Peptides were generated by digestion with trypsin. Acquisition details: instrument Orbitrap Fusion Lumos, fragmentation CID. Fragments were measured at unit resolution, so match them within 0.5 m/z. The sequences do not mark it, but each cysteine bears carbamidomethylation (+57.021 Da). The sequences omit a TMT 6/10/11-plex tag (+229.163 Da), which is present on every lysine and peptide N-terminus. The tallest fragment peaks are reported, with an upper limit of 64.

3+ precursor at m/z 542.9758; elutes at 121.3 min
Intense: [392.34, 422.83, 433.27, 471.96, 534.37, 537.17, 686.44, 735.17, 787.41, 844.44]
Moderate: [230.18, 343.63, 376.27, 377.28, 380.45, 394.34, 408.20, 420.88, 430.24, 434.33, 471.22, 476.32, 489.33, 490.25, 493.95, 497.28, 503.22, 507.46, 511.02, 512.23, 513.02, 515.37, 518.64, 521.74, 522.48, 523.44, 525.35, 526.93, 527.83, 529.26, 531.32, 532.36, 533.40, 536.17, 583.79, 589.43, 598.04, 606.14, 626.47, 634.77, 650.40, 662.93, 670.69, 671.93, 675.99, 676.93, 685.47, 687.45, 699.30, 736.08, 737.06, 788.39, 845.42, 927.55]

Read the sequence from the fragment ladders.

Precursor m/z = 542.9758, charge = 3+, neutral mass = 1625.906 Da.

Take water plus a proton (19.018) as the start and read the y series from the C-terminus:
y1 376.27: +357.25 = K(+229.16)
y2 433.27: +57.00 = G
y3 532.36: +99.09 = V
y4 589.43: +57.07 = G
y5 686.44: +97.01 = P
Difference between MH+ and the last y ion: 940.47 = residues left unassigned

b ions, from the N-terminus, starting at a proton (1.007):
b2 503.22: +502.21 = a gap consistent with C(+57.02) + L/I, or S + W, after taking off the terminal +229.16
b3 650.40: +147.18 = F
b4 787.41: +137.01 = H
b5 844.44: +57.03 = G

The complement of y 686.44 lies 97.04 from b 844.44: P

Reading, N- to C-terminus: (502.21 Da)FHGPPGVGK (unresolved stretches are given as masses).

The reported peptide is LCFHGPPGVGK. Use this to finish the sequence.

Gap 502.21 -> [TMT6plex]-LC[Carbamidomethyl] (502.278)
Peptide mass: 1625.912 Da (calculated).

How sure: 99%
Marked peaks: 376.27 = y1, 433.27 = y2, 532.36 = y3, 589.43 = y4, 686.44 = y5, 343.63 = y5(2+), 392.34 = y6(2+), 420.88 = y7(2+), 489.33 = y8(2+), 503.22 = b2, 650.40 = b3, 787.41 = b4, 394.34 = b4(2+), 844.44 = b5, 422.83 = b5(2+), 471.22 = b6(2+), 598.04 = b9(2+), 626.47 = b10(2+), 515.37 = y3-NH3, 537.17 = p-H2O(3+), 434.33 = y2 iso1, 533.40 = y3 iso1, 687.45 = y5 iso1, 788.39 = b4 iso1, 845.42 = b5 iso1